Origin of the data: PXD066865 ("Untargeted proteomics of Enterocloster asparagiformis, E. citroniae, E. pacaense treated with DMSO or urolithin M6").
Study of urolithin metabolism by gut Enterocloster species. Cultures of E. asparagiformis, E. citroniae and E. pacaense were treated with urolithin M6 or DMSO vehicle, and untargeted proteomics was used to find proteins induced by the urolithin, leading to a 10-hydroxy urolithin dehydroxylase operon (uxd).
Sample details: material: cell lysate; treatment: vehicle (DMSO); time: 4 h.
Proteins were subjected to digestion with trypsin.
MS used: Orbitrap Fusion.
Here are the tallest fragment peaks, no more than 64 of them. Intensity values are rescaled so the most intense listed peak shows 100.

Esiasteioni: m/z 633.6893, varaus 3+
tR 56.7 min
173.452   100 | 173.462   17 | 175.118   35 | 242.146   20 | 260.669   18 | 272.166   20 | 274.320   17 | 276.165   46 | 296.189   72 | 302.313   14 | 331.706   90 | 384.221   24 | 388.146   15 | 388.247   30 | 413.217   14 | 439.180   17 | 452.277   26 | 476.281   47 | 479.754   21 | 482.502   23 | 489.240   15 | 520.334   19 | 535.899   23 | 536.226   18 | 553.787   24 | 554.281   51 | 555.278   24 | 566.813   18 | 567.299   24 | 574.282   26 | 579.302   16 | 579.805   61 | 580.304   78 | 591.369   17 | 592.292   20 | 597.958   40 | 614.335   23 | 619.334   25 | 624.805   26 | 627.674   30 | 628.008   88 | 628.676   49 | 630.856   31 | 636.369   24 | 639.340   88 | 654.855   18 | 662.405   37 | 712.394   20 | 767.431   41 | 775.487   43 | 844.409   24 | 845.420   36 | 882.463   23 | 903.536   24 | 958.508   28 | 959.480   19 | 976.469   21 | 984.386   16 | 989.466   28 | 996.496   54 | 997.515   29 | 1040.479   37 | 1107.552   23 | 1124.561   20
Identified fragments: y1 at 175.118; y2 at 276.165; y4 at 476.281; y5 at 639.340; y6 at 767.431; y6^2+ at 384.221; y7 at 882.463; y8 at 996.496; y9 at 1124.561; y10^2+ at 619.334; y11^2+ at 654.855; b4 at 520.334; b4^2+ at 260.669; b5 at 591.369; b5^2+ at 296.189; b6 at 662.405; b6^2+ at 331.706; b7 at 775.487; b7^2+ at 388.247; b8 at 903.536; b8^2+ at 452.277; b10^2+ at 566.813; b11^2+ at 630.856; b12^2+ at 712.394; y9-H2O^2+ at 553.787; p-H2O^3+ at 627.674; p-NH3^3+ at 628.008; int(LQ) at 242.146
Leading candidate: RIIHAALQNDKYVTTR (0.99)
Mods: none | Monoisotopic mass: 1898.0486 Da | Matched intensity: 50% | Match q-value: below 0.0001 | Precursor neutral mass: 1898.046 Da | Order not shown by the fragments: R1-H4, V13-T14